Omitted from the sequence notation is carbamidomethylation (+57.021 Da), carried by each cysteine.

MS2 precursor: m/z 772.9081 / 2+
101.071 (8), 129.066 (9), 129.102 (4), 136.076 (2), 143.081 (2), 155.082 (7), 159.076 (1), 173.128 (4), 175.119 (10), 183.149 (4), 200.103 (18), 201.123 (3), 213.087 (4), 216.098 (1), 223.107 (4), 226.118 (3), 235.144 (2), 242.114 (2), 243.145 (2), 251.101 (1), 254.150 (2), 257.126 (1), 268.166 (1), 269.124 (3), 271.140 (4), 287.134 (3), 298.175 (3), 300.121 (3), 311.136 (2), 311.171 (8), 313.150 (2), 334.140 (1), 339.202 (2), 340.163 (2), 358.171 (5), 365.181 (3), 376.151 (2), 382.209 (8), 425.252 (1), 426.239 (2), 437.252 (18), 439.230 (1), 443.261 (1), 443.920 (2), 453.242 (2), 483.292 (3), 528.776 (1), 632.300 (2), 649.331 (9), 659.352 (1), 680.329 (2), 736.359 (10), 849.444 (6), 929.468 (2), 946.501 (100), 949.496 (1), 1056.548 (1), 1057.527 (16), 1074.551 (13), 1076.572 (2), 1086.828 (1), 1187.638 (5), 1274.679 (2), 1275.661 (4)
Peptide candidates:
1. GAAASLQPISPDYVR - 99%
Modifications: none
Elemental formula: C68H109N19O22
Error: +1.4 ppm
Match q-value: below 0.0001
Source protein: Nucleoside hydrolase (FUT82_09765, A0A0B7GSZ1)
Location: 66-80
Order taken from the database: G1-A2, P11-D12, Y13-V14
Fragment ions:
ion	m/z
a(2)	101.071
b(2)	129.066
immonium Y	136.076
int AA	143.081
int AS	159.076
int SL-28	173.128
y(1)	175.119
b(3)	200.103
int SL	201.123
int PD	213.087
int QP	226.118
a(4)	243.145
b(4)	271.140
int PIS	298.175
int SPD	300.121
int LQP	339.202
b(5)-18	340.163
b(5)	358.171
int PDY	376.151
y(3)	437.252
b(6)-18	453.242
y(9)-18^2+	528.776
y(5)-17	632.300
y(5)	649.331
y(6)	736.359
y(7)	849.444
y(8)-17	929.468
y(8)	946.501
y(9)-18	1056.548
y(9)-17	1057.527
y(9)	1074.551
y(10)	1187.638
y(11)	1274.679

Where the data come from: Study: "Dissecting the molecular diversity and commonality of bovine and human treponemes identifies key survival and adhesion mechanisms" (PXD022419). Proteins were cut into peptides with trypsin. Instrument of acquisition: Q Exactive.